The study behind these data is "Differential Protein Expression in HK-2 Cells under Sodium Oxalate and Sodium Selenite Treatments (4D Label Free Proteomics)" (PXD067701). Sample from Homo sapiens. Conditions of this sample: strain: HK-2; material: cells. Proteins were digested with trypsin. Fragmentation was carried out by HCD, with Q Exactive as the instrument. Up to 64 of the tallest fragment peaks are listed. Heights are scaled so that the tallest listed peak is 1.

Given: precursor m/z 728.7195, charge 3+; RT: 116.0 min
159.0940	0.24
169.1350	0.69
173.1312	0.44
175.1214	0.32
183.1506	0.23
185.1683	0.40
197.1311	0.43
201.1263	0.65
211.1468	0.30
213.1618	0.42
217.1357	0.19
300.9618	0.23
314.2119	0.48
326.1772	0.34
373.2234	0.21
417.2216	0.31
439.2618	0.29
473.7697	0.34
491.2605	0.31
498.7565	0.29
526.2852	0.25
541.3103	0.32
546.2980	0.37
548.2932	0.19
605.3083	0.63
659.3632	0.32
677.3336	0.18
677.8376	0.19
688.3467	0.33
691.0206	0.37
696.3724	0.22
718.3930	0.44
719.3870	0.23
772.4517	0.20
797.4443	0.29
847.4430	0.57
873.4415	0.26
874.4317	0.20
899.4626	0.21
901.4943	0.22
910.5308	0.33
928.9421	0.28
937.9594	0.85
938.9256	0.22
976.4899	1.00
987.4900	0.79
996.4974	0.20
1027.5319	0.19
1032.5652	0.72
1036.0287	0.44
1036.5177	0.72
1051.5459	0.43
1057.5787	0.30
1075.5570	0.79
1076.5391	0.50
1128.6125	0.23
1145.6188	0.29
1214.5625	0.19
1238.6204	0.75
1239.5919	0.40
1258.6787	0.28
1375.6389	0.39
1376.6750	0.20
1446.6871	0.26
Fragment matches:
y1: 175.1214
y4: 491.2605
y5: 605.3083
y6: 718.3930
y7: 847.4430
y8: 976.4899
y9: 1075.5570
y10: 1238.6204
y11: 1375.6389
y11(2+): 688.3467
y12: 1446.6871
y14(2+): 873.4415
y15(2+): 937.9594
y16(2+): 987.4900
y17(2+): 1036.0287
y17(3+): 691.0206
b2: 211.1468
b4: 439.2618
b8(2+): 473.7697
y15-H2O(2+): 928.9421
y17-NH3(2+): 1027.5319
b9-H2O(2+): 546.2980
b17-H2O(2+): 996.4974
a2: 183.1506
internal PVE: 326.1772
imm(W): 159.0940
Peptide call: IPVELWAHYVEELNSTQR
Match confidence: 99%
Alternative assignments: none
Molecular formula: C99H150N26O30; Bond coverage: 14 of 17; Protein match: HEAT repeat-containing protein 1 (HEATR1, Q9H583); Neutral mass: 2183.137 Da; Peptide ends: one end was not made by the enzyme; Order taken from the database: L5-W6, S15-Q17